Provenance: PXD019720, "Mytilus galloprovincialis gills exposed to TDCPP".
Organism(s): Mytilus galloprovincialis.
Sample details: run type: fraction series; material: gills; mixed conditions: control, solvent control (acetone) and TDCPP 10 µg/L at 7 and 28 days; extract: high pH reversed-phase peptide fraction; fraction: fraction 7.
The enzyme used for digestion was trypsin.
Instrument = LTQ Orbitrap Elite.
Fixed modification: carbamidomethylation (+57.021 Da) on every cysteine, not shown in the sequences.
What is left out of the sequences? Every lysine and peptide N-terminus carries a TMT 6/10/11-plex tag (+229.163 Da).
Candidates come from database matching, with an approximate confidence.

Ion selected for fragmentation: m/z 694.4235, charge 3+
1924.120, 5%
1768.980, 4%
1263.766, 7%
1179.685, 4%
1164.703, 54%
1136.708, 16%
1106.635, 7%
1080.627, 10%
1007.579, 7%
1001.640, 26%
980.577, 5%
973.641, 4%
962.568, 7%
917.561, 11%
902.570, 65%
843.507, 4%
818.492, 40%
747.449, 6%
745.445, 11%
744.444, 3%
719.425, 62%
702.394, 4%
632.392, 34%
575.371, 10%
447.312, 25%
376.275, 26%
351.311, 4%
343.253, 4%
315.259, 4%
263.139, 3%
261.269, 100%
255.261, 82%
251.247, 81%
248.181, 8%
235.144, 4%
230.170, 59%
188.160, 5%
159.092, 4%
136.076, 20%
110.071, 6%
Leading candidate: LKSDVYVVSGQAK - very high
Mods: only the fixed ones
Molecular formula: C86[13C]12H164N19[15N]3O26
Calculated mass: 2080.2501 Da
Precursor mass error: -0.7 ppm
Bonds covered: 10 of 12
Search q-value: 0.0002
Observed mass: 2080.249 Da
Residues the ladder does not order: K2-D4
Marked peaks: y1 at 376.275 | y2 at 447.312 | y3 at 575.371 | y4 at 632.392 | y5 at 719.425 | y6 at 818.492 | y7 at 917.561 | y8 at 1080.627 | y9 at 1179.685 | b1 at 343.253 | b4 at 902.570 | b5 at 1001.640 | b6 at 1164.703 | b7 at 1263.766 | y5-17 at 702.394 | a1 at 315.259 | a5 at 973.641 | a6 at 1136.708 | internal VY-28 at 235.144 | internal VY at 263.139 | imm. Y at 136.076 | intact tag at 230.170